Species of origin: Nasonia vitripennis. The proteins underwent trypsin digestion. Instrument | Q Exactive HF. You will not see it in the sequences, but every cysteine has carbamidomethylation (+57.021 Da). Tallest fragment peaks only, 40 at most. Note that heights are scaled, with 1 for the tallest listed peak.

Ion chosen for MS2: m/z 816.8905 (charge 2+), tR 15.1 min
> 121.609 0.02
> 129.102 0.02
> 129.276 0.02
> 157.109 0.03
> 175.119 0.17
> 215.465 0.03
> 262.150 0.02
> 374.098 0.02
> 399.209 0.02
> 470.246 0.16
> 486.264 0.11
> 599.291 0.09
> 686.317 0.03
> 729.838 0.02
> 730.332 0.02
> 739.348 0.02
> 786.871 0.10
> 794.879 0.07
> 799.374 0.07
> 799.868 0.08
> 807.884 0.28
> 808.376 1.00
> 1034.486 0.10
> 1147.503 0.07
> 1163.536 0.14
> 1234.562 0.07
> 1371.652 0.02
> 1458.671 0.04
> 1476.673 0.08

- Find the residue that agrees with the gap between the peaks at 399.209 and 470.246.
  That is a gap of 71.037, so it matches alanine (A) (residue mass 71.037).

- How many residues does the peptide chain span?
  13 residues long.

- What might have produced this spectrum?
  1. RTVEQQYEEAHSR (confidence 99%)

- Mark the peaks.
  y1-H2O 157.109; y1 175.119; y2 262.150; y3 399.209; y4 470.246; b4 486.264; y5 599.291; b11^2 686.317; b12^2 729.838; y12-NH3^2 730.332; p-H2O^2 807.884; p-NH3^2 808.376; b8 1034.486; y9 1147.503; b9 1163.536; b10 1234.562; b11 1371.652; b12 1458.671; y12 1476.673

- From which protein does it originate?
  Paramyosin (100114679, A0A7M7H8N9), residues 629 to 641.

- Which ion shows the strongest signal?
  m/z: 808.376 | Ion: p-NH3^2 | Description: the whole peptide after loss of ammonia

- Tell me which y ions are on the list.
  y1, y2, y3, y4, y5, y9 and y12.